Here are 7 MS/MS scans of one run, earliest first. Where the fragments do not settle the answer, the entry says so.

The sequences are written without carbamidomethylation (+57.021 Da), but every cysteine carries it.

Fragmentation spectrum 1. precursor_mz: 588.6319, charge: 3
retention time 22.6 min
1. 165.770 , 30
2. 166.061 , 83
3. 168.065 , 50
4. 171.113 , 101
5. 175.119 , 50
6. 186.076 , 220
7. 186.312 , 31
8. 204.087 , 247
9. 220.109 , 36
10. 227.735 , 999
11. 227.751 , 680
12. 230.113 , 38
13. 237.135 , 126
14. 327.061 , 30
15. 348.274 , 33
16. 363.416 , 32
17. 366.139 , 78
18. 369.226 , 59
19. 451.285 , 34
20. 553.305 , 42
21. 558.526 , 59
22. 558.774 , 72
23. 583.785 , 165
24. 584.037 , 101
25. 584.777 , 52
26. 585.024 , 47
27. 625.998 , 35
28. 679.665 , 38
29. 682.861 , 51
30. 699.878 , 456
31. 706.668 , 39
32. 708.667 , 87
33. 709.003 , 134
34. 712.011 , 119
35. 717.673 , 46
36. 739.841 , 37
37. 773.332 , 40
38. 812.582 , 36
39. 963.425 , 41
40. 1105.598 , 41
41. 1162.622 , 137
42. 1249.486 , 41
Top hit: no reliable match

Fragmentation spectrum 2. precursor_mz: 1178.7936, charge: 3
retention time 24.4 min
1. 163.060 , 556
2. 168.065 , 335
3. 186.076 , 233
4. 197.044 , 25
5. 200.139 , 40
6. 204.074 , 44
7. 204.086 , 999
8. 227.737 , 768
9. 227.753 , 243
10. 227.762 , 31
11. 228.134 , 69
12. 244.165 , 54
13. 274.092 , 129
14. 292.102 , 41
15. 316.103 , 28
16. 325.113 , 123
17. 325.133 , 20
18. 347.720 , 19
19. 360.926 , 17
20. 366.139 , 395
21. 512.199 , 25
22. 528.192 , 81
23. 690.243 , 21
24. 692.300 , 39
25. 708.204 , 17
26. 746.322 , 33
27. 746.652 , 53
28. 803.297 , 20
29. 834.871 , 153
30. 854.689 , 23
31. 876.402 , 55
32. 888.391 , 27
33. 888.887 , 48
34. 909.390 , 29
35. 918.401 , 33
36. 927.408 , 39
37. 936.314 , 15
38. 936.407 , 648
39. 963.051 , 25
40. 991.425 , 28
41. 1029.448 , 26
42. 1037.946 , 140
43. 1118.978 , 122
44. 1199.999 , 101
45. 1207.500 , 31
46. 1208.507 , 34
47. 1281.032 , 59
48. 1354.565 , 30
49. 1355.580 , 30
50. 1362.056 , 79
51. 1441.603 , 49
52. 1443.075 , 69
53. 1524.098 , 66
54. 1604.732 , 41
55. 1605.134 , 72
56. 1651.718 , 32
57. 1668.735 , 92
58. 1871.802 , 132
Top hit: NLSFSEDGYQM[+15.9949]HPK plus an N-glycan near 1865 Da; its composition is open, taking the precursor as the M+1 isotope peak - 90%
Explained peaks: HexNAc-2H2O oxonium = 168.065, HexNAc-H2O oxonium = 186.076, a2 = 200.139, HexNAc oxonium = 204.086, b2 = 228.134, y2 = 244.165, HexHexNAc oxonium = 366.139, Hex2HexNAc oxonium = 528.192, Y2+++ = 692.300, Y3+++ = 746.322, Y3+++ M+1 = 746.652, Y0++ = 834.871, y7 = 876.402, Y1++ = 936.407, y8 = 991.425, Y2++ = 1037.946, Y3++ = 1118.978, Y4++ = 1199.999, y10 = 1207.500, y10 M+1 = 1208.507, Y5++ = 1281.032, y11 = 1354.565, y11 M+1 = 1355.580, y12 = 1441.603, Y0 = 1668.735, Y1 = 1871.802

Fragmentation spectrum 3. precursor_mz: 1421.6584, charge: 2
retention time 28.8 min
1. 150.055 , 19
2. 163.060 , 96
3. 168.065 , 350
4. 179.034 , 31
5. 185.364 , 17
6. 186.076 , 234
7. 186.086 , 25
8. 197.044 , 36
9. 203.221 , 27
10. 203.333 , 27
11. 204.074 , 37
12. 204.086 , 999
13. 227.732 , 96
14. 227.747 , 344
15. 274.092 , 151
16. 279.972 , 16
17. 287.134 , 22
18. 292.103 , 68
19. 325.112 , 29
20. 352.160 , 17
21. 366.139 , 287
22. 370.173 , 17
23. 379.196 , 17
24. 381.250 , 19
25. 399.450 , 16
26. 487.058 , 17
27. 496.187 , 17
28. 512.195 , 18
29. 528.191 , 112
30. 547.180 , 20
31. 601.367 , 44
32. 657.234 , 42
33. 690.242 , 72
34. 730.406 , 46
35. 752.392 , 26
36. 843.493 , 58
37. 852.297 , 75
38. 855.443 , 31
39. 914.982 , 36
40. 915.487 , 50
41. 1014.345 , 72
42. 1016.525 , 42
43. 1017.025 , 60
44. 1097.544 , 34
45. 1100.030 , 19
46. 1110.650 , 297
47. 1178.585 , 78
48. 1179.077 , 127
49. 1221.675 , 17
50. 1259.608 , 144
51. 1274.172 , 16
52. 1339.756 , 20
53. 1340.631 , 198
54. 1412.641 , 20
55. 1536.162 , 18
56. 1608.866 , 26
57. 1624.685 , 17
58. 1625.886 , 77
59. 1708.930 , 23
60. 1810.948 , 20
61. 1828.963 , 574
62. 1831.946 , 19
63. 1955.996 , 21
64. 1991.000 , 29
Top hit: ANTTQPGIIEGGQVLK plus an N-glycan near 1216 Da; its composition is open - 90%
Explained peaks: HexNAc-2H2O oxonium = 168.065, HexNAc-H2O oxonium = 186.076, b2 = 186.086, HexNAc oxonium = 204.086, b3 = 287.134, HexHexNAc oxonium = 366.139, b4-H2O = 370.173, internal PGII = 381.250, Hex2HexNAc oxonium = 528.191, y6 = 601.367, y7 = 730.406, y8 = 843.493, Y1++ = 914.982, Y1++ M+1 = 915.487, Y2++ = 1016.525, Y2++ M+1 = 1017.025, Y3++ = 1097.544, y11 = 1110.650, Y4++ = 1178.585, Y4++ M+1 = 1179.077, y12-NH3 = 1221.675, Y5++ = 1259.608, y13 = 1339.756, Y0 = 1625.886, Y1 = 1828.963

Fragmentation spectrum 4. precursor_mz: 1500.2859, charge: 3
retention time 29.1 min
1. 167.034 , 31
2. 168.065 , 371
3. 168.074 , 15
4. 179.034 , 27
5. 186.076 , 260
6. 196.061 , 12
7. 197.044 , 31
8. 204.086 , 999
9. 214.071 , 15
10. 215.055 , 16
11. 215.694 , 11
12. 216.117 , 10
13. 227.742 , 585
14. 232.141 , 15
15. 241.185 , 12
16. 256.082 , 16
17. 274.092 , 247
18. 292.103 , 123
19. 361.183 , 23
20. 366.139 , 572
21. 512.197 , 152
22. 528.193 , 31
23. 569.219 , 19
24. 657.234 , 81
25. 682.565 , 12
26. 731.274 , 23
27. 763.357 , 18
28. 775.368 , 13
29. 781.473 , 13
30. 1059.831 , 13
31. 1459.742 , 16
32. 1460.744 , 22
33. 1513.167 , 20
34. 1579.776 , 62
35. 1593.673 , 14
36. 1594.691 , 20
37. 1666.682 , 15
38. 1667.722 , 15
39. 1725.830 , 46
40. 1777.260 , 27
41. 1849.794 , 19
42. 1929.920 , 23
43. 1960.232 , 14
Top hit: VSLTN[+3122.1213]VSISDEGR - 90%
Modifications: an N-glycan of composition HexNAc7Hex6Fuc1NeuAc2 on N5
Order not fixed by the main ion series: V1-V6, S7-D10, G12-R13
Explained peaks: HexNAc-2H2O oxonium = 168.065, HexNAc-H2O oxonium = 186.076, HexNAc oxonium = 204.086, y2 = 232.141, NeuAc-H2O oxonium = 274.092, NeuAc oxonium = 292.103, y3 = 361.183, HexHexNAc oxonium = 366.139, HexHexNAcFuc oxonium = 512.197, Hex2HexNAc oxonium = 528.193, HexHexNAcNeuAc oxonium = 657.234, y7 = 763.357, Y1 = 1579.776, Y1+Fuc = 1725.830

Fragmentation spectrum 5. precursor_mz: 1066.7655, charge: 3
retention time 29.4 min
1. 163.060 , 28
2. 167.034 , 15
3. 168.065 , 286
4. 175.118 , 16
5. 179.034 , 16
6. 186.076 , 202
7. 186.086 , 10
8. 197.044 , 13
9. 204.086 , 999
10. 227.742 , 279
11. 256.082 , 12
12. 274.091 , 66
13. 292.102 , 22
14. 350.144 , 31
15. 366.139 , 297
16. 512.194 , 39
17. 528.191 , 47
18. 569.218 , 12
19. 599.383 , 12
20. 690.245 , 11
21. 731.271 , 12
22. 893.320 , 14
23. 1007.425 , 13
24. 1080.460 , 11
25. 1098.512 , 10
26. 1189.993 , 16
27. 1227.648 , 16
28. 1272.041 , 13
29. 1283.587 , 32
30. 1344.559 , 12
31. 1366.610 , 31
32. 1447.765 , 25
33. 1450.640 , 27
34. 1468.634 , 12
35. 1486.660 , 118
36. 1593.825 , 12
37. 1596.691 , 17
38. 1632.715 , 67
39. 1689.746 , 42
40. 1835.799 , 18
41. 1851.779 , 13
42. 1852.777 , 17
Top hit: NATGMEVGWYR with an N-glycan of about 1915 Da, composition not settled - 90%
Explained peaks: HexNAc-2H2O oxonium = 168.065, y1 = 175.118, HexNAc-H2O oxonium = 186.076, b2 = 186.086, HexNAc oxonium = 204.086, HexHexNAc oxonium = 366.139, HexHexNAcFuc oxonium = 512.194, Hex2HexNAc oxonium = 528.191, Y4++ = 1007.425, y9 = 1098.512, Y0 = 1283.587, Y1 = 1486.660, Y1+Fuc = 1632.715, Y2 = 1689.746, Y2+Fuc = 1835.799, Y3 = 1851.779, Y3 M+1 = 1852.777

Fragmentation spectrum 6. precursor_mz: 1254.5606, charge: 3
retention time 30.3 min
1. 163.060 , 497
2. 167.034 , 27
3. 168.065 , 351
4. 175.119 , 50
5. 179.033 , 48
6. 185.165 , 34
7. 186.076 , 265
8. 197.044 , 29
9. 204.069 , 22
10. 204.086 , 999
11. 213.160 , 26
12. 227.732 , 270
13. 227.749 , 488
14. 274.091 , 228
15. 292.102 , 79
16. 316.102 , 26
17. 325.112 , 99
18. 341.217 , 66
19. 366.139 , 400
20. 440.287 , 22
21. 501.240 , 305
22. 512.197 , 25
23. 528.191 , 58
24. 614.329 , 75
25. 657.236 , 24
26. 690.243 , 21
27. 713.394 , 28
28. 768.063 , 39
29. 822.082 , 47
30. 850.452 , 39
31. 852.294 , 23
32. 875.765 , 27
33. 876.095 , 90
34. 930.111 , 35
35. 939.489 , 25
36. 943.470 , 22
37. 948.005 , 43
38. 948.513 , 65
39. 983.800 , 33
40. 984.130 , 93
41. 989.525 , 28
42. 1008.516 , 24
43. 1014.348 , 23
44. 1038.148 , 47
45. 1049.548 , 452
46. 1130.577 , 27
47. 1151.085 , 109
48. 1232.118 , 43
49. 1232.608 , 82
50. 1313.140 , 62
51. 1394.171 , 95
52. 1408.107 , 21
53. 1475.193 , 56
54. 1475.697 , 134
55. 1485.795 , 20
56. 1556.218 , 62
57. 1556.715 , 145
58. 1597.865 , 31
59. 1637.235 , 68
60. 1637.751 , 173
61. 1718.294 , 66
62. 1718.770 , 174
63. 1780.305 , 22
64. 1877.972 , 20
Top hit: LVQVGIYNGTHVIPNDR plus an N-glycan near 1867 Da; its composition is open - 90%
Explained peaks: HexNAc-2H2O oxonium = 168.065, y1 = 175.119, a2 = 185.165, HexNAc-H2O oxonium = 186.076, HexNAc oxonium = 204.086, b2 = 213.160, b3 = 341.217, HexHexNAc oxonium = 366.139, b4 = 440.287, y4 = 501.240, Hex2HexNAc oxonium = 528.191, y5 = 614.329, y6 = 713.394, y7 = 850.452, Y4+++ = 875.765, Y0++ = 948.005, Y0++ M+1 = 948.513, y9 = 1008.516, Y1++ = 1049.548, Y2++ = 1151.085, Y3++ = 1232.118, Y4++ = 1313.140, Y5++ = 1394.171

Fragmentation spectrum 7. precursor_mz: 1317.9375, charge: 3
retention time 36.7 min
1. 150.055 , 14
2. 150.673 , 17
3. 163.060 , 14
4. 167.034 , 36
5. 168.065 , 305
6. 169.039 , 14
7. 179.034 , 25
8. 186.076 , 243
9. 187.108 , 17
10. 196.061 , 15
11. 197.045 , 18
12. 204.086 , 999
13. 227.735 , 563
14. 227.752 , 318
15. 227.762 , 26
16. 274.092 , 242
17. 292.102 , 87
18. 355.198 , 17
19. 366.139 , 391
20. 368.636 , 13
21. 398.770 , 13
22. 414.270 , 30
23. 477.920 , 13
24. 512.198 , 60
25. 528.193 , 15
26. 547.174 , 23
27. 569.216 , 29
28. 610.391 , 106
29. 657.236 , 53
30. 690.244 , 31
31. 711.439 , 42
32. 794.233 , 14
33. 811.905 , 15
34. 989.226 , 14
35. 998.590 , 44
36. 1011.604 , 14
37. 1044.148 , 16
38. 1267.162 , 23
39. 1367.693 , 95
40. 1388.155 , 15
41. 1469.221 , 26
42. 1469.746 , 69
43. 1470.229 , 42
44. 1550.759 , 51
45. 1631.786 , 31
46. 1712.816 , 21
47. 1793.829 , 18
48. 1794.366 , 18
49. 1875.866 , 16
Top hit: SVSVAAGDSATLNCTVSSLTPVGPIK carrying about 1419 Da of N-glycan of unsettled composition, taking the precursor as the M+1 isotope peak - 90%
Explained peaks: HexNAc-2H2O oxonium = 168.065, HexNAc-H2O oxonium = 186.076, b2 = 187.108, HexNAc oxonium = 204.086, b4-H2O = 355.198, HexHexNAc oxonium = 366.139, y4 = 414.270, Hex2HexNAc oxonium = 528.193, y6 = 610.391, y7 = 711.439, y10 = 998.590, Y1++ = 1367.693, Y2++ = 1469.221

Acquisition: The protein sample was treated with trypsin for digestion. Precursors were fragmented using HCD.